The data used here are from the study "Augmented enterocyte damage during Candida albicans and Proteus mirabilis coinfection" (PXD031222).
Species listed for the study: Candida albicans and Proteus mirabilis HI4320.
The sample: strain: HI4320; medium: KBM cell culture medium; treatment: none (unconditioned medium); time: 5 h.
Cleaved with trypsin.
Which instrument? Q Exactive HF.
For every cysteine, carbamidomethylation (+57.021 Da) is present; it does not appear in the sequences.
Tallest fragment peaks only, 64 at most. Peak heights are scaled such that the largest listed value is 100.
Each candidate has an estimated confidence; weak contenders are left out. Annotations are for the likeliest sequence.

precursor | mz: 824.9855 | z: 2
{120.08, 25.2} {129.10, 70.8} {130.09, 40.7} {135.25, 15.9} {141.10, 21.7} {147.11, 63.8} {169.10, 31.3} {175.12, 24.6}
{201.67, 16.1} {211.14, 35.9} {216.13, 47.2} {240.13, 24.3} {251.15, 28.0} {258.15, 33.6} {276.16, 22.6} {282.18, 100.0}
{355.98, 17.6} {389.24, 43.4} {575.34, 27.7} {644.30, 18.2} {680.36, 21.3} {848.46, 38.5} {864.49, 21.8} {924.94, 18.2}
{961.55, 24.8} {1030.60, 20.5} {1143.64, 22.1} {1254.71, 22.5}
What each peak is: 147.11 (y1), 276.16 (y2), 389.24 (y3), 575.34 (y5), 1254.71 (y11), 211.14 (b2), 282.18 (b3), 848.46 (b8), 961.55 (b9), 129.10 (y1-H2O), 130.09 (y1-NH3), 258.15 (y2-H2O), 141.10 (PA-CO internal), 169.10 (PA internal), 251.15 (LH internal)
First choice: LPALHSTQLLSVLEK [very strong, 99%]
Elemental formula: C75H129N19O22
Precursor mass error: +0.3 ppm
Bonds covered: 9 of 14
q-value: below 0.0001
Protein match: site-specific DNA-methyltransferase (adenine-specific) (PMI2479, B4EWU6)
Residues: 1198-1212
Species: Proteus mirabilis
Observed mass: 1647.956 Da